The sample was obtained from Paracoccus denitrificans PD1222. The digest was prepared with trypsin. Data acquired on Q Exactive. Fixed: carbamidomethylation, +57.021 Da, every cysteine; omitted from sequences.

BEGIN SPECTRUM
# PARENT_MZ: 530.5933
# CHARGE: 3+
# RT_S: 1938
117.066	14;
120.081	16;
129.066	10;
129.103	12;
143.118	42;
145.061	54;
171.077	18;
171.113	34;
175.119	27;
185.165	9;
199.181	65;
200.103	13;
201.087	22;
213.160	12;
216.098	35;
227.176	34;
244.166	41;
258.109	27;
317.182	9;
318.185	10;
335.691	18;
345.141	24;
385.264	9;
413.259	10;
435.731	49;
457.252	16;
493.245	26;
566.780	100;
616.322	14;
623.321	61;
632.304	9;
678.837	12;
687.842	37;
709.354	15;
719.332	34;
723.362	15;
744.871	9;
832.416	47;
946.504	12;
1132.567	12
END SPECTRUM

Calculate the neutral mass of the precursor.
From (m/z − 1.00728) × 3 we get 1588.758 Da.

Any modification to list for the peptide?
No, nothing to report.

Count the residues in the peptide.
Peptide length = 15 residues.

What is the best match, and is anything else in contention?
SGAEIFDAEGRPANR, firm

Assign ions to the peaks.
* 566.780 = y10 2+
* 623.321 = y11 2+
* 145.061 = b2
* 435.731 = y8 2+
* 687.842 = y12 2+
* 216.098 = b3
* 258.109 = GAE internal
* 175.119 = y1
* 493.245 = y9 2+
* 345.141 = b4
* 201.087 = AE internal
* 335.691 = y6 2+
* 457.252 = y4
* 120.081 = imm F
* 723.362 = y13 2+
* 117.066 = a2
* 678.837 = y12-H2O 2+
* 129.066 = GA internal

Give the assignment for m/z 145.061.
That peak, m/z 145.061, is b2: the first 2 residues (SG), charge 1+.

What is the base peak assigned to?
That's y10 2+ at m/z 566.780, in other words the last 10 residues (FDAEGRPANR), charge 2+.